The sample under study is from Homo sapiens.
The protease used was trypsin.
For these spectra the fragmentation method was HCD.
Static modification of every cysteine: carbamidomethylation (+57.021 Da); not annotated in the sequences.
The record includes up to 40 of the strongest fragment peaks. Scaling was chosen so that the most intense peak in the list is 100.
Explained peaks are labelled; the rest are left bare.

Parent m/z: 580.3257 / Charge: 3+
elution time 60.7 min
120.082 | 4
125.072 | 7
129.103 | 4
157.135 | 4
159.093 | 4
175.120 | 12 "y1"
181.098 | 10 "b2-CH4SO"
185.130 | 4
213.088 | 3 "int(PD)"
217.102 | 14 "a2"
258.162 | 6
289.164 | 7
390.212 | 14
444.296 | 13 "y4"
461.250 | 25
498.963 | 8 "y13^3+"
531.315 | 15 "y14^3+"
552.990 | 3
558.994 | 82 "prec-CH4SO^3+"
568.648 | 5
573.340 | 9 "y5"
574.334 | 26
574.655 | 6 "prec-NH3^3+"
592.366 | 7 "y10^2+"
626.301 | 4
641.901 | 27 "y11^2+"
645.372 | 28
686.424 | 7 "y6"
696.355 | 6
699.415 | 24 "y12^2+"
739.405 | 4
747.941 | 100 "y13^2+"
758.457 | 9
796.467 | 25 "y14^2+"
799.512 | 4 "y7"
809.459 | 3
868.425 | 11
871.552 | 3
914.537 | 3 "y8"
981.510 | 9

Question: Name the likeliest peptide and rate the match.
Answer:
1. M(ox)PPDVIRDILEGVLR [99%]